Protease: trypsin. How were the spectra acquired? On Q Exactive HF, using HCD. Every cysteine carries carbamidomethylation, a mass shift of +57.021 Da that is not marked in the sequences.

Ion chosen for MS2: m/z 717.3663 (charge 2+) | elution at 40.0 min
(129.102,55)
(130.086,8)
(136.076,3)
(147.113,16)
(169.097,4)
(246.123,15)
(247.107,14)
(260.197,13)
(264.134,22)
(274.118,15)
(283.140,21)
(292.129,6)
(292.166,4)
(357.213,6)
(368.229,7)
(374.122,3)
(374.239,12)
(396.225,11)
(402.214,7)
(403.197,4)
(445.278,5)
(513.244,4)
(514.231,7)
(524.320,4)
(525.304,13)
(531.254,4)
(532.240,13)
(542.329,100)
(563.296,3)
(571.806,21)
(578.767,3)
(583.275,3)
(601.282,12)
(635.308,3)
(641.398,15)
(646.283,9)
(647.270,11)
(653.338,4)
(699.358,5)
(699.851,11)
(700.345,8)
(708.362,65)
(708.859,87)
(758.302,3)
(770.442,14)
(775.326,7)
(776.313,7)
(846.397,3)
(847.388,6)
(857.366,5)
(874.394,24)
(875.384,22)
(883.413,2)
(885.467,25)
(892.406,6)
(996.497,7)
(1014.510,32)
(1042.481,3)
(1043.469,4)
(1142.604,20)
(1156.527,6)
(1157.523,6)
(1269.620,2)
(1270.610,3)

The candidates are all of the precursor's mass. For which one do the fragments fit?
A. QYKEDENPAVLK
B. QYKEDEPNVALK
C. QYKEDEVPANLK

C, that is, QYKEDEVPANLK. The number of matched b and y ions is 10 for A, 10 for B and 14 for C.

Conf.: 99%
Peak annotations: 129.102 -> y1-H2O; 130.086 -> y1-NH3; 136.076 -> imm Y; 147.113 -> y1; 169.097 -> int PA; 260.197 -> y2; 264.134 -> a2; 274.118 -> b2-H2O; 283.140 -> int PAN; 292.129 -> b2; 292.166 -> int YK; 357.213 -> y3-NH3; 374.122 -> int EDE; 374.239 -> y3; 396.225 -> int PANL; 402.214 -> b3-H2O; 403.197 -> b3-NH3; 445.278 -> y4; 525.304 -> y5-NH3; 531.254 -> b4-H2O; 532.240 -> b4-NH3; 542.329 -> y5; 563.296 -> y10-NH3++; 571.806 -> y10++; 578.767 -> b10-H2O++; 635.308 -> b11-H2O++; 641.398 -> y6; 646.283 -> b5-H2O; 647.270 -> b5-NH3; 653.338 -> y11++; 708.362 -> parent-H2O++; 708.859 -> parent-NH3++; 770.442 -> y7; 775.326 -> b6-H2O; 776.313 -> b6-NH3; 874.394 -> b7-H2O; 875.384 -> b7-NH3; 885.467 -> y8; 892.406 -> b7; 996.497 -> y9-H2O; 1014.510 -> y9; 1042.481 -> b9-H2O; 1043.469 -> b9-NH3; 1142.604 -> y10; 1156.527 -> b10-H2O; 1157.523 -> b10-H2O isotope; 1269.620 -> b11-H2O